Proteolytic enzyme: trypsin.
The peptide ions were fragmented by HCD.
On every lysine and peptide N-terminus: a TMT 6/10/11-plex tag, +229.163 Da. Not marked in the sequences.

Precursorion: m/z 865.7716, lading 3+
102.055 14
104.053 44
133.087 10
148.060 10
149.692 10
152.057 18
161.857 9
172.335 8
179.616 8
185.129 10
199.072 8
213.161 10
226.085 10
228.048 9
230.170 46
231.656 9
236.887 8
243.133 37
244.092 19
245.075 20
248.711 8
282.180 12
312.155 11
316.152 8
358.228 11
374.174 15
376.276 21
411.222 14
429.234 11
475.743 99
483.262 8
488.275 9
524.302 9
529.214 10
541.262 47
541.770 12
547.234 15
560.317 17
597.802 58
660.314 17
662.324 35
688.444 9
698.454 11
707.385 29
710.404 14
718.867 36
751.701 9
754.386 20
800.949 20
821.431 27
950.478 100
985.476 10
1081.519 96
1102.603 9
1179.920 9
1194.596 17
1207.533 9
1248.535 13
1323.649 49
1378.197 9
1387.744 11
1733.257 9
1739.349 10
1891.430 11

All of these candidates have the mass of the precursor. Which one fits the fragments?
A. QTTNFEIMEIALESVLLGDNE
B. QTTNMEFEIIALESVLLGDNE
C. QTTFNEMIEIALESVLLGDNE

Choice C (QTTFNEMIEIALESVLLGDNE).

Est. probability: 0.90
Fragment annotation:
ion	m/z
b6	950.478
b7	1081.519
b9	1323.649
whole tag	230.170
imm. M	104.053
b4	707.385
b5	821.431
y2-17	245.075
y2-18	244.092
b8	1194.596
y6	660.314
b3	560.317
int EMI	374.174
y5	547.234
imm. E	102.055
int LESV	429.234
b1	358.228
y1	148.060